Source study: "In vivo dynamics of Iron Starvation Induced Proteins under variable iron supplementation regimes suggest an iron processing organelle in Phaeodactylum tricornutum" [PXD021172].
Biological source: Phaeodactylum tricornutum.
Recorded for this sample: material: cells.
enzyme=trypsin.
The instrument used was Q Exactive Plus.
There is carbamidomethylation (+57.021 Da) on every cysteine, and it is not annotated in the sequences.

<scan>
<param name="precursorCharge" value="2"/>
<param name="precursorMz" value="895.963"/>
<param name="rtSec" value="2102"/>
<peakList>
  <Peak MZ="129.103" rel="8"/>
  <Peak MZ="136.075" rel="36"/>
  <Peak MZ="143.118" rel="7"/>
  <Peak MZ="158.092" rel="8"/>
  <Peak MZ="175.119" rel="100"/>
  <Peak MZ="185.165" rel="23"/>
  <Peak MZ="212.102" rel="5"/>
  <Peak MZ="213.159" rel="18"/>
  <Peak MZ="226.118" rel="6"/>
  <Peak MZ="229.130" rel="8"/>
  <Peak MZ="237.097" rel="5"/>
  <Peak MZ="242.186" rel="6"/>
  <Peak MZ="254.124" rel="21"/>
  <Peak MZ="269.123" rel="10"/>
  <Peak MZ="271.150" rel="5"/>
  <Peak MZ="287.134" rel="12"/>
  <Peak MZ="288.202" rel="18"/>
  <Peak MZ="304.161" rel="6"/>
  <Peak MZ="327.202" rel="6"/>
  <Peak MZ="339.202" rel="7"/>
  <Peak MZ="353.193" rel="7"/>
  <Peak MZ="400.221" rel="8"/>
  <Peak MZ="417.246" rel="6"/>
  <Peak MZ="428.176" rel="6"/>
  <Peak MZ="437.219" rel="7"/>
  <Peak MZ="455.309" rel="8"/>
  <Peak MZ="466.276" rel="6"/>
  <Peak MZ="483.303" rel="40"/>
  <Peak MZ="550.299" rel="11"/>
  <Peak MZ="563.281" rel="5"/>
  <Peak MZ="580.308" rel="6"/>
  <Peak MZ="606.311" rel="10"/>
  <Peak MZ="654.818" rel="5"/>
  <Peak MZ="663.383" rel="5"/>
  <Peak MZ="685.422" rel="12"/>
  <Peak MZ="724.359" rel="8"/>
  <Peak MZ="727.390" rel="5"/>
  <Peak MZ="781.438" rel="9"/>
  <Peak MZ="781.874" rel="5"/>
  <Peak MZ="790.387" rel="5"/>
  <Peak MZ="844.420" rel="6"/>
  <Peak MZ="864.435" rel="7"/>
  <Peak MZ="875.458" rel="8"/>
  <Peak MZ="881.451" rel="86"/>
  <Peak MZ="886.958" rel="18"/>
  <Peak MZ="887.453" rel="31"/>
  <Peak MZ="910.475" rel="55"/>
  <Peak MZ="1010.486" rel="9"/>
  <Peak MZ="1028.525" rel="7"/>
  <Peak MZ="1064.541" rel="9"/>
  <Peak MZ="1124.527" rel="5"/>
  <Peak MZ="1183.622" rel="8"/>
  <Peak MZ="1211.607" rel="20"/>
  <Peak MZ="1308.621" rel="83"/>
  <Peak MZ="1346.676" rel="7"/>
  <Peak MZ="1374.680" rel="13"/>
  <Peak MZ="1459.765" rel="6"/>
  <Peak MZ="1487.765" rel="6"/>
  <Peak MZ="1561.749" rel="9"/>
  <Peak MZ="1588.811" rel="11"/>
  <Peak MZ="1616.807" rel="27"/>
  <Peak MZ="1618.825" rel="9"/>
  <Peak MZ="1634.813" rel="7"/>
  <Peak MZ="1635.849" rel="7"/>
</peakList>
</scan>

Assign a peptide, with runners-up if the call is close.
IVNRPSNEPGFYLER
ID confidence: 0.99
Other contenders: none in contention

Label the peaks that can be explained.
175.119: y1
881.451: y7
1308.621: y11
910.475: b8
483.303: b4
136.075: Y immonium
887.453: parent-NH3^2
1616.807: b14
185.165: a2
1211.607: b11
213.159: b2
886.958: parent-H2O^2
1374.680: b12
287.134: y2-NH3
1588.811: a14
606.311: b11^2
781.438: b7
1010.486: y8
1064.541: b10
1561.749: y13-NH3
455.309: a4
400.221: y3-NH3
158.092: y1-NH3
1183.622: a11
724.359: y12-NH3^2
1346.676: a12
417.246: y3
304.161: y2
1459.765: a13
327.202: b3
466.276: b4-NH3
1487.765: b13
428.176: internal-PSNE
580.308: y4
654.818: y11^2
1124.527: y9
271.150: internal-NR
563.281: y4-NH3

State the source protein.
Multifunctional fusion protein (rbcS, Q9TK51), residues 99 to 113.

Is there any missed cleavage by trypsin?
No missed cleavages.